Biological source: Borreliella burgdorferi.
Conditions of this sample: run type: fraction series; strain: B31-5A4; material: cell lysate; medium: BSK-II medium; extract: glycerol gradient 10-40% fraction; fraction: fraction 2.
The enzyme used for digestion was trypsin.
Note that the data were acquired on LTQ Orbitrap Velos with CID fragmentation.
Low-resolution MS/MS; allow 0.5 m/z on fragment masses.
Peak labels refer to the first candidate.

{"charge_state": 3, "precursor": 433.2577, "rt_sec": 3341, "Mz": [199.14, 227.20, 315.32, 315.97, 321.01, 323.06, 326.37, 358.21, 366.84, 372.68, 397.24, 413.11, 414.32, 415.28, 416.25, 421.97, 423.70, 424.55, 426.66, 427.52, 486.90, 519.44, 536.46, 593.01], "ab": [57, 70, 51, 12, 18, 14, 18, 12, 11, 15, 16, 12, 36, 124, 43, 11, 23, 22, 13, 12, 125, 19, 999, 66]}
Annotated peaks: {"y5^2": 315.32, "y8^2 +IDD": 486.90, "y9^2 +V": 536.46, "y10^2 +L": 593.01, "b2 +IL": 227.20, "a2": 199.14}
Best candidate: ILVIDDNRAIR (prob. 98%)
PTMs: none
Molecular formula: C56H100N18O17
Calculated monoisotopic mass: 1296.7514 Da
Precursor error: -0.1 ppm
Matched intensity: 76%
Backbone bonds with an ion: 4 of 10
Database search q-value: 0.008
Protein: Uncharacterized protein BB0570 (BB0570, Q0MYS3)
Location: 5-15
Neutral mass: 1296.751 Da
Order taken from the database: I4-D6, N7-R11